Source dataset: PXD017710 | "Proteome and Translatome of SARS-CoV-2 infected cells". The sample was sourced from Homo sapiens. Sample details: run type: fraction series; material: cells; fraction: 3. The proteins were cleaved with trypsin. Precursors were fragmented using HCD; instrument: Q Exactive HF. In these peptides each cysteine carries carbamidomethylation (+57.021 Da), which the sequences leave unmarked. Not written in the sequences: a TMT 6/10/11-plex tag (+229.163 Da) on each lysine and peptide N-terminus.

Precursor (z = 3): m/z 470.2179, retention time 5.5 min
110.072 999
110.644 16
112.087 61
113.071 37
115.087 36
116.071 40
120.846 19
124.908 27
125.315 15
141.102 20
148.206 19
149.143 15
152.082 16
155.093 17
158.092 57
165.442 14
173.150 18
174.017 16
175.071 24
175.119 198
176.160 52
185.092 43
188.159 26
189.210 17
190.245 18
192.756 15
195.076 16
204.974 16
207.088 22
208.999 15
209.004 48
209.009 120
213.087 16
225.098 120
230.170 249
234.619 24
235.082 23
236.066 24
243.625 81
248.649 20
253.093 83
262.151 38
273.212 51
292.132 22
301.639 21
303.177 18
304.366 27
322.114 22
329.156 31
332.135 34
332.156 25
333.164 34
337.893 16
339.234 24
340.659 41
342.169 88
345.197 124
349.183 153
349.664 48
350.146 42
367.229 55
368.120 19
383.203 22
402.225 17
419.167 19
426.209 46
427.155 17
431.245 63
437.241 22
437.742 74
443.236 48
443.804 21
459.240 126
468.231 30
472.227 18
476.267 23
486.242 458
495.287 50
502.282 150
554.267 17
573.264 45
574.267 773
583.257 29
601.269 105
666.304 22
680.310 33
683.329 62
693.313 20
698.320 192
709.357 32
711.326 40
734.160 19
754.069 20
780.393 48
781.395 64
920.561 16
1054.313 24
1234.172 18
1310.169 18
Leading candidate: DNDHPDHSSR
Probability: 0.99
Error: -0.8 ppm; Backbone bonds with an ion: 9 of 9; Protein match: Alpha-(1,6)-fucosyltransferase (FUT8, Q9BYC5); Neutral mass: 1407.632 Da; Residues whose order the peaks leave open: none
Fragment assignments: Imm-H at 110.07 | Imm-R-NH3 at 112.09 | y1-NH3 at 158.09 | internal-SS at 175.07 | y1 at 175.12 | internal-PD-CO at 185.09 | internal-HS-H2O at 207.09 | internal-PD at 213.09 | internal-HS at 225.10 | cleaved tag at 230.17 | y4-H2O++ at 234.62 | y4++ at 243.63 | internal-DH at 253.09 | y2 at 262.15 | y5-H2O++ at 292.13 | y3-NH3 at 332.16 | y6-H2O++ at 340.66 | b1 at 345.20 | y3 at 349.18 | y6++ at 349.66 | internal-DHP at 350.15 | internal-DHSS at 427.16 | a2 at 431.25 | b2 at 459.24 | y4-H2O at 468.23 | y4 at 486.24 | b3 at 574.27 | y5-H2O at 583.26 | y5 at 601.27 | y6-H2O at 680.31 | a4 at 683.33 | b4-H2O at 693.31 | y6 at 698.32 | b4 at 711.33